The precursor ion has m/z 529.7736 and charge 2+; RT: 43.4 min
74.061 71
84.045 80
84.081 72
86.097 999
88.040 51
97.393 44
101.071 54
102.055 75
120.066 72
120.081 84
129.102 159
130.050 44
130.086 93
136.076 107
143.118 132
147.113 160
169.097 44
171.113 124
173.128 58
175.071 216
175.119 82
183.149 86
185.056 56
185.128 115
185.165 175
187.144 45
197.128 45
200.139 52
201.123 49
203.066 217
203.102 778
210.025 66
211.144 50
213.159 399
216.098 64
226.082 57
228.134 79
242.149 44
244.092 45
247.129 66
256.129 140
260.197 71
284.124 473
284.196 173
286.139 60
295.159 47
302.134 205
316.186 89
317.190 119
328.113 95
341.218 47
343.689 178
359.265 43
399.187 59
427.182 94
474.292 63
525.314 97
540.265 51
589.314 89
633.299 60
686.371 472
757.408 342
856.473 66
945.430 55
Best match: DSVAPDDVLK
Probability: 0.99
Elemental formula: C45H75N11O18
Calculated mass: 1057.5292 Da
Error: +3.3 ppm
Share of listed intensity explained: 61%
Backbone bonds with an ion: 8 of 9
Protein's organism: Porites lobata
Peak identities: 147.113 y1, 260.197 y2, 359.265 y3, 474.292 y4, 589.314 y5, 295.159 y5++, 686.371 y6, 343.689 y6++, 757.408 y7, 856.473 y8, 203.066 b2, 302.134 b3, 129.102 y1-H2O, 130.086 y1-NH3, 185.056 b2-H2O, 284.124 b3-H2O, 88.040 a1, 175.071 a2, 143.118 int. VA-CO, 169.097 int. AP, 171.113 int. VA, 185.165 int. VL-CO, 213.159 int. VL, 328.113 int. PDD, 427.182 int. PDDV, 540.265 int. PDDVL, 84.081 imm. K-NH3, 86.097 imm. L/I

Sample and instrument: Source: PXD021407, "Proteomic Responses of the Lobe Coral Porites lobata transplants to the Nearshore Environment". This one is from Porites lobata. Reciprocal transplant experiment with lobe coral colonies from a polluted nearshore site and a less polluted offshore site, testing whether the populations are locally adapted. Fragments of three colonies per population were back- or cross-transplanted for 30 days (4 origin-by-site treatments) and the coral host proteome was compared. Sample conditions: material: coral fragment; extract: host S9 post-mitochondrial protein fraction, tryptic digest. The protease used was trypsin. Instrument and fragmentation method: Q Exactive, HCD.